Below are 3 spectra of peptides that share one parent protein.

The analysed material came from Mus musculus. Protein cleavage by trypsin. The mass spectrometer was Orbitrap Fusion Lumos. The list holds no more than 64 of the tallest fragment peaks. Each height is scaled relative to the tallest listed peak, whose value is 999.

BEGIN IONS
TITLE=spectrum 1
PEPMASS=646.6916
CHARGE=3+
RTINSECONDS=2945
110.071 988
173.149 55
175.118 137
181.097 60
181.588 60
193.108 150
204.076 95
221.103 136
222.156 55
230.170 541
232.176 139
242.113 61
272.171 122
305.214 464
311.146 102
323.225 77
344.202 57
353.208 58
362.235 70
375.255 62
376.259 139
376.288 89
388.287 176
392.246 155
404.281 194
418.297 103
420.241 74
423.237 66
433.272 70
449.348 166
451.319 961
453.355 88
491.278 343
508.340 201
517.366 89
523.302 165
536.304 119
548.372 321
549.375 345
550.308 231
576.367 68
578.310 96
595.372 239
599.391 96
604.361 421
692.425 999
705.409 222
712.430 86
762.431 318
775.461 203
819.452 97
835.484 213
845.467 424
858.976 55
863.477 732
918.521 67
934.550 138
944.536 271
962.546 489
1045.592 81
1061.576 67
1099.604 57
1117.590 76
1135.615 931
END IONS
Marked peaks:
451.319: y1
508.340: y2
595.372: y3
692.425: y4
362.235: b1
491.278: b2
604.361: b3
705.409: b4
762.431: b5
863.477: b6
962.546: b7
1099.604: b8
550.308: b8++
775.461: y5-CH4SO
845.467: b6-H2O
944.536: b7-H2O
576.367: a3
835.484: a6
934.550: a7
242.113: PSG internal
110.071: H immonium
305.214: whole tag
Sequences that fit:
  (tmtpro)-GEITGTVHM(ox)PSGK(tmtpro) 0.99

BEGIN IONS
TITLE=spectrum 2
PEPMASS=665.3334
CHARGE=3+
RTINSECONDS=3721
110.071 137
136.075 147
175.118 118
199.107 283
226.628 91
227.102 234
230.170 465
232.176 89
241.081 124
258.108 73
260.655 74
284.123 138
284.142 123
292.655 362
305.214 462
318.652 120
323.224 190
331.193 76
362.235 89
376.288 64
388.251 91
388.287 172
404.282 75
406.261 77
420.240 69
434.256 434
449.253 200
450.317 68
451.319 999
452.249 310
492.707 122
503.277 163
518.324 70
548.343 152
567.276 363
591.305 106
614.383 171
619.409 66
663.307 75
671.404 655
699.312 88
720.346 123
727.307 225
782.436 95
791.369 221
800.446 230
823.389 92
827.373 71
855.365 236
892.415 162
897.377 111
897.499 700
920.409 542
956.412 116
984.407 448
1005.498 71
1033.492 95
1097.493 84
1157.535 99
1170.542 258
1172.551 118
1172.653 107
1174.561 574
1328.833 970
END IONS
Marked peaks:
451.319: y1
614.383: y2
671.404: y3
800.446: y4
897.499: y5
449.253: y5++
452.249: b1
567.276: b2
727.307: b3
855.365: b4
984.407: b5
1097.493: b6
782.436: y4-H2O
503.277: b2-CH4SO
663.307: b3-CH4SO
791.369: b4-CH4SO
920.409: b5-CH4SO
1033.492: b6-CH4SO
699.312: a3
827.373: a4
956.412: a5
284.123: PEG internal
136.075: Y immonium
305.214: whole tag
Sequences that fit:
  (tmtpro)-M(ox)DC(cam)QEIPEGYK(tmtpro) 0.99

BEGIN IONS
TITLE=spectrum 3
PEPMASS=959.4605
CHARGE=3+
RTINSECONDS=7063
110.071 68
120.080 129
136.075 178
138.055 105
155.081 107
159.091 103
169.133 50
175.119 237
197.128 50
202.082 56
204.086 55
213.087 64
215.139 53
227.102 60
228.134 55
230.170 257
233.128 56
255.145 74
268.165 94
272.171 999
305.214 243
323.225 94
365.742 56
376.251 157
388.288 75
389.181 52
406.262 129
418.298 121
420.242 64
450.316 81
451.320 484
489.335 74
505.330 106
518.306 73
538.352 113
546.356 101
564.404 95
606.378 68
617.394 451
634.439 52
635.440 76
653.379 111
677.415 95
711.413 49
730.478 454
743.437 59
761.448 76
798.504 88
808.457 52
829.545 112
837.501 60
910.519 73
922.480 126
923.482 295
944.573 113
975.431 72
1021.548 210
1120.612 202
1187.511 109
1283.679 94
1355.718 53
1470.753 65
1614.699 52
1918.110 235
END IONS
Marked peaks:
175.119: y1
272.171: y2
975.431: y7
1187.511: y9
1614.699: y13
376.251: b1
489.335: b2
546.356: b3
617.394: b4
730.478: b5
829.545: b6
944.573: b7
255.145: y2-NH3
268.165: PGL internal
159.091: W immonium
305.214: whole tag
Sequences that fit:
  (tmtpro)-ALGALVDSC(cam)APGLC(cam)PDWESWDPR 0.99

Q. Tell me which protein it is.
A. Filamin-B (Flnb, Q80X90).